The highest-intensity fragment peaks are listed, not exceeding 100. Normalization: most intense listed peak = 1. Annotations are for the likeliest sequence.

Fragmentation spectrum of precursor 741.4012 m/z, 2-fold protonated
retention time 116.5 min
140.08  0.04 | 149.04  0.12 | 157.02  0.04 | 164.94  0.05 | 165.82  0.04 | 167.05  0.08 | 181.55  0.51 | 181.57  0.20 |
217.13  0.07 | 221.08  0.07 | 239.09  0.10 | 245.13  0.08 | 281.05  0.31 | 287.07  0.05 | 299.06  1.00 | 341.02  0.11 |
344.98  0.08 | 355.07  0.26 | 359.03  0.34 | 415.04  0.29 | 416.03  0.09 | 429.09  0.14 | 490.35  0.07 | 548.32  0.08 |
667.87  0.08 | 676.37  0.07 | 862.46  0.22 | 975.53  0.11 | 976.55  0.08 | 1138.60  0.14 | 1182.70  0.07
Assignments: 548.32 y4; 676.37 y5 +Q; 862.46 y6 +W; 975.53 y7 +L; 1138.60 y8 +Y; 667.87 y10^2+ +PV; 245.13 b2 +FP; 217.13 a2
Best candidate: FPVYLWQPYLR [99%]
Modifications: none
Backbone bonds with an ion: 7 of 10
Source protein: Protein Niban 1 (Niban1, Q3UW53)
Residues: 161-171
Observed mass: 1480.788 Da
Termini: one end was not made by the enzyme
Order not shown by the fragments: P8-R11

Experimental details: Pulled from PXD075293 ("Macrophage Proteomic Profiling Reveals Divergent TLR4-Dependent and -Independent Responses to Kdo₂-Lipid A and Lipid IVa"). Material from Mus musculus was analysed. Urea lysis, TCEP reduction, iodoacetamide alkylation, overnight trypsin digestion, C18 ZipTip desalting; nano-LC C18 50 cm column, 190 min gradient, Orbitrap Fusion Eclipse, positive mode, data-dependent HCD, label-free. Sample details: strain: immortalized bone-marrow-derived macrophages (iBMDM); material: cells; genotype: wild type; treatment: Pam3CSK4 priming then transfected Kdo2-lipid A (double stimulation); time: 6 h priming then 24 h transfection. Cleaved with trypsin. These are HCD spectra.